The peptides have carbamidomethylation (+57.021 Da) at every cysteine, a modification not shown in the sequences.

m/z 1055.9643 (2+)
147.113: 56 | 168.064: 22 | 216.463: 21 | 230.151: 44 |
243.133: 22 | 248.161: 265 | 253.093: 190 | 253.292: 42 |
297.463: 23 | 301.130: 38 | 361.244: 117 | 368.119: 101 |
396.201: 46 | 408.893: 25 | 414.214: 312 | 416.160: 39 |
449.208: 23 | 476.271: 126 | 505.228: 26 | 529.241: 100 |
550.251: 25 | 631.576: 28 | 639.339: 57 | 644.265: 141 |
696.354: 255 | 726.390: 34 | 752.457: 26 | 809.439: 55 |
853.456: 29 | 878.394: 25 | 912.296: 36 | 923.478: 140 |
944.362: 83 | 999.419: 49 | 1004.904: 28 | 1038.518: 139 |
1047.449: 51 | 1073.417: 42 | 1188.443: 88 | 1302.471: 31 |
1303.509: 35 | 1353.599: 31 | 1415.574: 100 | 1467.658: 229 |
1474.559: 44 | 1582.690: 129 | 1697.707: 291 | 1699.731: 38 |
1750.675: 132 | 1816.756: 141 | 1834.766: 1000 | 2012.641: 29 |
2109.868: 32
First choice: LYHDDGGGEEDNLGYDITK
Chance of being right: 0.99
Runners-up: nothing close
Modifications: none | Elemental formula: C90H131N23O36 | Monoisotopic mass: 2109.9127 Da | Matched intensity: 88% | Cleavages seen: 16 of 18 | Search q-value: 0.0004 | Observed mass: 2109.914 Da | Residues whose order the peaks leave open: G8-E9
What each peak is: 147.11 is y1; 248.16 is y2; 361.24 is y3; 476.27 is y4; 639.34 is y5; 696.35 is y6; 809.44 is y7; 923.48 is y8; 1038.52 is y9; 1353.60 is y12; 1467.66 is y14; 1582.69 is y15; 1697.71 is y16; 1834.77 is y17; 999.42 is y18++; 414.21 is b3; 529.24 is b4; 644.27 is b5; 944.36 is b9; 1073.42 is b10; 1188.44 is b11; 1302.47 is b12; 1415.57 is b13; 1750.68 is b16; 230.15 is y2-H2O; 1816.76 is y17-H2O; 396.20 is b3-H2O; 1047.45 is parent-NH3++; 253.09 is internal HD; 301.13 is internal YH; 368.12 is internal HDD

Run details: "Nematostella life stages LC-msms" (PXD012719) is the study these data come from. The sample analysed here came from Nematostella vectensis. Digestion was done with trypsin. Instrument = Q Exactive. Processing: isotope clusters collapsed and converted to charge 1; other peaks left as measured.